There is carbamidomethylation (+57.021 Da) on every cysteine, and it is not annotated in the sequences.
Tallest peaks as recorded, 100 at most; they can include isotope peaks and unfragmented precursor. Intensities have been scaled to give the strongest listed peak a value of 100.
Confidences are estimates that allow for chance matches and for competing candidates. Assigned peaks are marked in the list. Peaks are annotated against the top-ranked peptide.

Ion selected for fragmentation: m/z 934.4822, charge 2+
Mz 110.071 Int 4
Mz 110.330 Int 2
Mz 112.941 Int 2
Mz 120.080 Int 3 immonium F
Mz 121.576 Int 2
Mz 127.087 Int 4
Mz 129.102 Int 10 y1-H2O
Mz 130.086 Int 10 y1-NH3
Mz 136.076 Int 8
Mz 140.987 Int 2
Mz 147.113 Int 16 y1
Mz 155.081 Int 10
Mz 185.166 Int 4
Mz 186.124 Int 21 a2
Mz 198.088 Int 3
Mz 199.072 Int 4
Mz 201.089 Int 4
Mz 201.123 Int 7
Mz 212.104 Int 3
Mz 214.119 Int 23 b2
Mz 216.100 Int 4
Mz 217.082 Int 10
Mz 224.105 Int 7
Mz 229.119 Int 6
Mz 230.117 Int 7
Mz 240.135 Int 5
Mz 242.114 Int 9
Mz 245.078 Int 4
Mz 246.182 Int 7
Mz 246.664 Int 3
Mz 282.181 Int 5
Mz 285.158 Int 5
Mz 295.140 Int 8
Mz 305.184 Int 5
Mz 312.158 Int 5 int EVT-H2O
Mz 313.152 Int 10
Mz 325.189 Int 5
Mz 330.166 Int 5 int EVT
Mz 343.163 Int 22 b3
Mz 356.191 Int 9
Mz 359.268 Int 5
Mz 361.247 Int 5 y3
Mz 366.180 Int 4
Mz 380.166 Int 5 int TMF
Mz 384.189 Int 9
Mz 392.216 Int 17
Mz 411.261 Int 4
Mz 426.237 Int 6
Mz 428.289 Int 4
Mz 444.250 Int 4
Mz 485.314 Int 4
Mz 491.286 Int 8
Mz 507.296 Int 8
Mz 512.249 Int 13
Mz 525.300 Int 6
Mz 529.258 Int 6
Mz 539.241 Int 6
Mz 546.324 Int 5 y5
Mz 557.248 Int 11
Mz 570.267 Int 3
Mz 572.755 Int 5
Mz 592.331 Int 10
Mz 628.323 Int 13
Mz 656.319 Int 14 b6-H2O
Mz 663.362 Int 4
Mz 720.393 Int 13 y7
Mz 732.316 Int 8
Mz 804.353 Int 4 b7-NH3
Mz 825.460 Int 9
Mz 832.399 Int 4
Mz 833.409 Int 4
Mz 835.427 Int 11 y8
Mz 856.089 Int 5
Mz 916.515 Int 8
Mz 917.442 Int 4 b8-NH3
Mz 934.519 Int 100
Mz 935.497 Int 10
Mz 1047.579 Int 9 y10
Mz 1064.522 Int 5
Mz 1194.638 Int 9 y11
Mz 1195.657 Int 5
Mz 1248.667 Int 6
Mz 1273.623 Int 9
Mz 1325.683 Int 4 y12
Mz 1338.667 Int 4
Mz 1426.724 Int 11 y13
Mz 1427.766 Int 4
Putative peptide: NVEVTMFIVDSSGQTLK
Probability correct: 90%
Not ruled out: -
Formula: C81H134N20O28S | Explained intensity: 29% | Cleavages seen: 11 of 16 | Organism: Homo sapiens | Residues the ladder does not order: N1-V2, I8-V9, G13-Q14, T15-L16

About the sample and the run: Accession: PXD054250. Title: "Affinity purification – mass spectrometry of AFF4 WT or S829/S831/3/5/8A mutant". The sample comes from Homo sapiens. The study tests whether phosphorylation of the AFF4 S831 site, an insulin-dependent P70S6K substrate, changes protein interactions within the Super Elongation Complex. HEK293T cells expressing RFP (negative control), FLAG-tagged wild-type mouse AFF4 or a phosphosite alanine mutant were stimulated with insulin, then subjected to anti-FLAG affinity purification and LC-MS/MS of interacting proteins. Conditions of this sample: strain: HEK293T; material: cells; treatment: insulin; dose: 100 nM; time: 30 min; extract: anti-FLAG immunoprecipitation. The digestion used trypsin. MS instrument: Orbitrap Fusion Lumos. Charge deconvolution was applied to those fragments whose charge was readable.